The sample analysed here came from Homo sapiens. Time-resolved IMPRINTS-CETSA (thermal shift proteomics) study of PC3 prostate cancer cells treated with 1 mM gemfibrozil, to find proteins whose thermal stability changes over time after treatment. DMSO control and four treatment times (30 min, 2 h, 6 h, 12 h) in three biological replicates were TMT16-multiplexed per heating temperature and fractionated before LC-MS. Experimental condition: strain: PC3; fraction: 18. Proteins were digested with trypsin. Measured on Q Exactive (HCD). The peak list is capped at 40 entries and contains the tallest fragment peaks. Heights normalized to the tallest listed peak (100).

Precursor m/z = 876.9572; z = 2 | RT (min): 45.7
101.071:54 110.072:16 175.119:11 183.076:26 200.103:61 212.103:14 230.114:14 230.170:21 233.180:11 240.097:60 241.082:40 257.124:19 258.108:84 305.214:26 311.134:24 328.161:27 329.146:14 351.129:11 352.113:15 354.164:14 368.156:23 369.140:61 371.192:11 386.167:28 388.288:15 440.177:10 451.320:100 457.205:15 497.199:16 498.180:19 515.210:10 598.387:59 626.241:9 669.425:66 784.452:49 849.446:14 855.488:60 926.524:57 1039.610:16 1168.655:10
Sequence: AQQEQELAADAFK(tmtpro) 99%
PTMs: a TMTpro tag on K13
Formula: C70[13C]7H122N18[15N]2O26
Calculated mass: 1751.9015 Da
Matched intensity: 76%
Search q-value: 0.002
Species: Homo sapiens
Precursor neutral mass: 1751.900 Da
Residues whose order the peaks leave open: A1-Q2
Explained peaks:
y1+: 451.320
y2+: 598.387
y3+: 669.425
y4+: 784.452
y5+: 855.488
y6+: 926.524
y7+: 1039.610
y8+: 1168.655
b2+: 200.103
b3+: 328.161
b4+: 457.205
b2-NH3+: 183.076
b3-NH3+: 311.134
b4-NH3+: 440.177
int(QE-CO): 230.114
int(QE-H2O): 240.097
int(QQ): 257.124
int(QE): 258.108
int(AADA): 329.146
int(QQE-H2O): 368.156
int(QEL): 371.192
int(QQE): 386.167
int(QEQE): 515.210
immonium Q: 101.071
whole tag: 305.214